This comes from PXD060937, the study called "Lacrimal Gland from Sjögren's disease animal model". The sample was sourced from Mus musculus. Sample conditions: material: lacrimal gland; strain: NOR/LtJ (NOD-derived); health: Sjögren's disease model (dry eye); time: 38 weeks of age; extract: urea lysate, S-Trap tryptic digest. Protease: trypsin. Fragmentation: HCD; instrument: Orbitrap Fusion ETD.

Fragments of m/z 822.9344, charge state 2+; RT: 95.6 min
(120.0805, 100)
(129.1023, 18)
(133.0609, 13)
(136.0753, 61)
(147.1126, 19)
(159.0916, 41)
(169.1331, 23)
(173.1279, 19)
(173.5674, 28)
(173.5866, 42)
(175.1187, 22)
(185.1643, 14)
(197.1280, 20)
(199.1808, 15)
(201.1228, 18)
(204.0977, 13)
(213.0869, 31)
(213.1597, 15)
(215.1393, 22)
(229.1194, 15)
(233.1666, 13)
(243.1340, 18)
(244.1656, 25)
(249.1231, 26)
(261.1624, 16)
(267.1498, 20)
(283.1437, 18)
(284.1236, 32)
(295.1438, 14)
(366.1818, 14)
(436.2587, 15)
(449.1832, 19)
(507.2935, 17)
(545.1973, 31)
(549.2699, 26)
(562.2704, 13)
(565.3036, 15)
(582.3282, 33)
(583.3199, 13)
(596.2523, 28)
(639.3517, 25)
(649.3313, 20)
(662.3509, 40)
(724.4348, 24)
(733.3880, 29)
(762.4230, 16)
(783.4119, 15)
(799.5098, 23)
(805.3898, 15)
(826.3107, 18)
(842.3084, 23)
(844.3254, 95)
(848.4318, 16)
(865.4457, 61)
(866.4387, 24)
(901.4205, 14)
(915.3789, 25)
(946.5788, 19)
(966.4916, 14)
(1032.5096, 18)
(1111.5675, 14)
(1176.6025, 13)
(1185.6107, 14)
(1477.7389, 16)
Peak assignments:
- 133.06: y1
- 204.10: y2
- 582.33: y6
- 639.35: y7
- 865.45: y9
- 249.12: b2
- 565.30: y6-NH3
- 848.43: y9-NH3
- 649.33: b6-H2O
- 762.42: b7-H2O
- 284.12: int(PEG)
- 366.18: int(FFA)
- 549.27: int(PEGPPA)
- 120.08: imm F
Best hit: TFFASLLPEGPPALAN - 90%
Mods: none
Precursor mass error: -1.0 ppm
Explained intensity: 26%
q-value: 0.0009
Source protein: Homocysteine-responsive endoplasmic reticulum-resident ubiquitin-like domain member 1 protein (Herpud1, Q9JJK5)
Residues: 376-391